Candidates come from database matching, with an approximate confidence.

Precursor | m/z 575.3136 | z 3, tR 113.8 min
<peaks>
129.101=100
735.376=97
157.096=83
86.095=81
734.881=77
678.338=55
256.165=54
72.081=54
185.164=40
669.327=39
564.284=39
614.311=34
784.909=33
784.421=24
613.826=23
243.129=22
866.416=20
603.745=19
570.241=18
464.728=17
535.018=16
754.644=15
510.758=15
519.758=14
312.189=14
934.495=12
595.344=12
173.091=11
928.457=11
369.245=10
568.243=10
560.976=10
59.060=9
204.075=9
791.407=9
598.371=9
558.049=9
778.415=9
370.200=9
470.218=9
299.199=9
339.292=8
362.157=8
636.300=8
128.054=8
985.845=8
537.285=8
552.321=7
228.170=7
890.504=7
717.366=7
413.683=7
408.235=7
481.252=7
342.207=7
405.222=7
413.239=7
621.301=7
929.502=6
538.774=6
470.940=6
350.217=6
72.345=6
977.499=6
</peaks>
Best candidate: [Carbamyl]-LVLEVAQHLGESMVR (very likely)
Modified residues: carbamylation on the N-terminus
Elemental formula: C74H126N22O23S
Calculated mass: 1722.9087 Da
Precursor mass error: +6.0 ppm
Share of listed intensity explained: 63%
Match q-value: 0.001
Protein: ATP synthase subunit beta (L484_025862, W9R2H6)
Protein positions: 119-133
Interpreted peaks: y3 = 405.222, y5 = 621.301, y7 = 791.407, y8 = 928.457, y8^2+ = 464.728, y10^2+ = 564.284, y11^2+ = 613.826, y12^2+ = 678.338, y13^2+ = 734.881, y14^2+ = 784.421, b1 = 157.096, b2 = 256.165, b3 = 369.245, b10^2+ = 552.321, y9-18^2+ = 519.758, y12-18^2+ = 669.327, b13-17^2+ = 717.366, a1 = 129.101, a2 = 228.170, internal LEVA = 413.239, immonium V = 72.081, immonium L/I = 86.095, y13^2+ 13C = 735.376

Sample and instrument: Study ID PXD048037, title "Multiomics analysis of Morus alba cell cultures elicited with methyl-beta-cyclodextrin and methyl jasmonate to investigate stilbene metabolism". The sample derives from Morus alba. Experimental condition: material: suspension culture cells; extract: total protein, phenol extraction, tryptic digest; treatment: control (unelicited); time: 72 h. The proteins underwent trypsin digestion. The instrument in this experiment was 6550 iFunnel Q-TOF LC/MS; ions were fragmented by CID.